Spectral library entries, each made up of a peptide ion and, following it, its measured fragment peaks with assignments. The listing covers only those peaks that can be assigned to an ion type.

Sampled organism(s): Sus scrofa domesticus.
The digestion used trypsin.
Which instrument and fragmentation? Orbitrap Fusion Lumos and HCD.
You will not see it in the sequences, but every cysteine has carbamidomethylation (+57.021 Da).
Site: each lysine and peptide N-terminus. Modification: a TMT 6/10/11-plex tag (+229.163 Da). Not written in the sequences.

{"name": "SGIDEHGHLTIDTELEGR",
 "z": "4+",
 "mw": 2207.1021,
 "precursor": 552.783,
 "x": [110.071, 158.092, 175.119, 215.114, 230.170, 232.140, 361.182, 374.224, 434.722, 463.233, 474.266, 487.307, 531.762, 574.340, 585.298, 588.304, 602.334, 603.308, 629.822, 703.382, 704.356, 731.377, 819.383, 840.441, 868.435, 925.456],
 "ab": [501, 218, 450, 116, 999, 580, 426, 186, 216, 257, 586, 154, 677, 287, 127, 177, 846, 256, 559, 128, 343, 550, 248, 133, 276, 583],
 "assignment": ["immonium H", "y1-NH3", "y1", "y2-NH3", "tag ion", "y2", "y3", "b2", "b6 2+", "b7 2+", "y4", "b3", "b8 2+", "a4", "y5-H2O", "b9 2+", "b4", "y5", "b10-H2O 2+", "a5", "y6", "b5", "y7", "a6", "b6", "b7"]}
Chance of being right: 0.99